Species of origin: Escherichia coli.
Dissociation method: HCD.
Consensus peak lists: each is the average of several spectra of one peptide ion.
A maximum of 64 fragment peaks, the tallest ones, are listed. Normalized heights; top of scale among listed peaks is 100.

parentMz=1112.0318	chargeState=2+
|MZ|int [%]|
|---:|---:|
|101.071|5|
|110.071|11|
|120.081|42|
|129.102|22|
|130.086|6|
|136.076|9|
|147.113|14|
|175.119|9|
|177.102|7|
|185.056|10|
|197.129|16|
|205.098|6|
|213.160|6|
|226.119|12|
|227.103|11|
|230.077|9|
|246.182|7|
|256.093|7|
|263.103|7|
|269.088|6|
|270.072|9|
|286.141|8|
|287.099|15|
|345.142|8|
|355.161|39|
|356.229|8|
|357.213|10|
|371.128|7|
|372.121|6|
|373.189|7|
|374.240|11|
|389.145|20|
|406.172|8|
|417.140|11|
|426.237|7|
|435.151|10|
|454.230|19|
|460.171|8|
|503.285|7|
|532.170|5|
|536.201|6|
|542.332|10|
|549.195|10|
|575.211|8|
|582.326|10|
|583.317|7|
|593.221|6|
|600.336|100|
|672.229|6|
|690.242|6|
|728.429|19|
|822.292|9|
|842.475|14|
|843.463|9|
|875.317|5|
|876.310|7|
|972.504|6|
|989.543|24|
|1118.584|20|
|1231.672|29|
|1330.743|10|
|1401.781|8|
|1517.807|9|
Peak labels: 101.071 -> imm. Q, 120.081 -> imm. F, 129.102 -> y1-18, 130.086 -> y1-17, 147.113 -> y1, 177.102 -> internal GF-28, 205.098 -> internal GF, 213.160 -> internal VL, 227.103 -> internal PE, 230.077 -> b2, 246.182 -> y2, 263.103 -> internal FD, 269.088 -> b3-18, 270.072 -> b3-17, 286.141 -> internal DAV, 287.099 -> b3, 345.142 -> internal GTDA, 355.161 -> internal PEQ, 356.229 -> y3-18, 357.213 -> y3-17, 374.240 -> y3, 417.140 -> b4-17, 435.151 -> internal N(+0.98)GFD, 454.230 -> internal PEQV, 503.285 -> y4, 532.170 -> b5-17, 549.195 -> b5, 582.326 -> y5-18, 600.336 -> y5, 690.242 -> b7-17, 728.429 -> y6, 822.292 -> b8, 842.475 -> y7, 875.317 -> b9-18, 876.310 -> b9-17, 989.543 -> y8, 1118.584 -> y9, 1231.672 -> y10, 1330.743 -> y11, 1401.781 -> y12
Rank 1: NN(+0.98)GFDGTDAVLEFNKPEQVK
Conf.: 95%
Mods: deamidation on N2; Chemical formula: C97H147N25O35; Monoisotopic mass: 2222.0491 Da; Protein: sn-glycerol-3-phosphate-binding periplasmic protein UgpB (ugpB, P0AG80)